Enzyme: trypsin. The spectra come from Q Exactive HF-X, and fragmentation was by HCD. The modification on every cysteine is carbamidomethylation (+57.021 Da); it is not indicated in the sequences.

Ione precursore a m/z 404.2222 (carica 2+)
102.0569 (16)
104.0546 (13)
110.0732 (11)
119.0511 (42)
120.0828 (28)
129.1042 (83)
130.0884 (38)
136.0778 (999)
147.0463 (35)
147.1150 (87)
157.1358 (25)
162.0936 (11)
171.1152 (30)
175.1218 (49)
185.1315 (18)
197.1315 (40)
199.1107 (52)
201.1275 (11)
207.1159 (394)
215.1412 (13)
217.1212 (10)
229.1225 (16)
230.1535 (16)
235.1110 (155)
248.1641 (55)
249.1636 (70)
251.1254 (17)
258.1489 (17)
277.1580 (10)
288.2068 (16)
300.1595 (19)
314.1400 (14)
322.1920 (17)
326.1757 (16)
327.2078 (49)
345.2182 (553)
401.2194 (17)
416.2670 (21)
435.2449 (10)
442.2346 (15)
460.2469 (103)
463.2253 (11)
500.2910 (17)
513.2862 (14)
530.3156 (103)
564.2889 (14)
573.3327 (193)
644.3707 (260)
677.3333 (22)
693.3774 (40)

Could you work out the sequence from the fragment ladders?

Given a precursor m/z of 404.2222 and a charge of 2+, the neutral mass equals 806.430 Da.

y series from the C-terminal end, starting value H2O + H+ (19.018):
y1 147.1150: +128.0972 = K
y2 248.1641: +101.0491 = T
y3 345.2182: +97.0541 = P
y4 460.2469: +115.0287 = D
y5 573.3327: +113.0858 = L/I
y6 644.3707: +71.0380 = A
From the final y ion to the whole peptide (MH+): 163.07 = Y

b-ion ladder, read starting at the N-terminus, from a single proton (1.007):
b2 235.1110: +234.1037 = a mass that would fit A + Y, or F + S, or H + P
b4 463.2253: +228.1143 = a mass that would fit D + L/I, or E + V
From the last b ion to the whole peptide (MH+ - H2O): 326.20 = residues not identified by this step

The peptide that matches is YAIDPTK, with a calculated mass of 806.417 Da. These steps cannot tell L from I.

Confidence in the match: almost certain, 99%
Peak labels:
y1: 147.12
y2: 248.16
y3: 345.22
y4: 460.25
y5: 573.33
y6: 644.37
b2: 235.11
b4: 463.23
y1-H2O: 129.10
y1-NH3: 130.09
y2-H2O: 230.15
y3-H2O: 327.21
y4-H2O: 442.23
a2: 207.12
AI-CO internal: 157.14
PT-CO internal: 171.12
AI internal: 185.13
PT internal: 199.11
ID-CO internal: 201.13
ID internal: 229.12
AID internal: 300.16
DPT internal: 314.14
IDP internal: 326.18
imm(Y): 136.08